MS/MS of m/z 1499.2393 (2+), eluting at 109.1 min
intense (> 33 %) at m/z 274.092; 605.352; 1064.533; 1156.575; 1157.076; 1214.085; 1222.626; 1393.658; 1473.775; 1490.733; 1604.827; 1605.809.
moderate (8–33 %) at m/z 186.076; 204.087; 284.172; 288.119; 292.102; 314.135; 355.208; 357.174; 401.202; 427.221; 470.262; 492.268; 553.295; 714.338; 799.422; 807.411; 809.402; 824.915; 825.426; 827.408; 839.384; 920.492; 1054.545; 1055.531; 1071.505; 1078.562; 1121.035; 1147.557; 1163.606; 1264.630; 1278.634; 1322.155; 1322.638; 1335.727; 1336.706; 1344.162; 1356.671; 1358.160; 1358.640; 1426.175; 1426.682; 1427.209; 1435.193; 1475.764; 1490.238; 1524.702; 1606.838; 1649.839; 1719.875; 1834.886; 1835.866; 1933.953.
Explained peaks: 284.172 -> y2 +HK, 355.208 -> y3 +A, 492.268 -> y4 +H, 605.352 -> y5 +L, 807.411 -> y7 +SD, 920.492 -> y8 +L, 1078.562 -> y10 +SA, 1473.775 -> y14, 1604.827 -> y15 +M, 1719.875 -> y16 +D, 1834.886 -> y17 +D, 1933.953 -> y18 +V, 1071.505 -> y20^2 +AH, 1156.575 -> y22^2 +AV, 1214.085 -> y23^2 +N(+0.98), 1264.630 -> y24^2 +T, 1356.671 -> y26^2 +AL, 357.174 -> b4, 470.262 -> b5 +L, 1064.533 -> b11, 1163.606 -> b12 +V, 1278.634 -> b13 +D, 1393.658 -> b14 +D, 1524.702 -> b15 +M, 1322.155 -> b26^2, 1426.175 -> b28^2 +AH, 1147.557 -> y22-H2O^2, 553.295 -> b6-H2O, 1490.238 -> precursor-H2O^2, 1490.733 -> precursor-NH3^2, 288.119 -> internal TN(+0.98)A, 401.202 -> internal DALT, 1157.076 -> y22^2 13C, 1426.682 -> b28^2 13C
Ranked matches: {"VADALTN(+0.98)AVAHVDDMPNALSALSDLHAHK": "98%"}
Formula: C128H205N37O44S
Monoisotopic mass: 2996.4662 Da
Mass error: -0.7 ppm
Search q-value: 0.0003
Stretches of unproven order: V1-D3, A8-V9, A10-H11, P16-L19, S20-A21, S23-D24

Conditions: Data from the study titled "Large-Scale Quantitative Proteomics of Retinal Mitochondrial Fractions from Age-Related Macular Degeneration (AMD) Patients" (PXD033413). The sample was sourced from Homo sapiens. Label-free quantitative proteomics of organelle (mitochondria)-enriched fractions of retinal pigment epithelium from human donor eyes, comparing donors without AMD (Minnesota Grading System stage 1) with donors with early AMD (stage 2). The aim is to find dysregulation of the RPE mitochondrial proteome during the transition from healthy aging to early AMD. The sample: material: retinal pigment epithelium, organelle-enriched fraction; clinical group: early AMD (Minnesota Grading System stage 2). The protease used was trypsin. Note that the instrument was Orbitrap Fusion Lumos.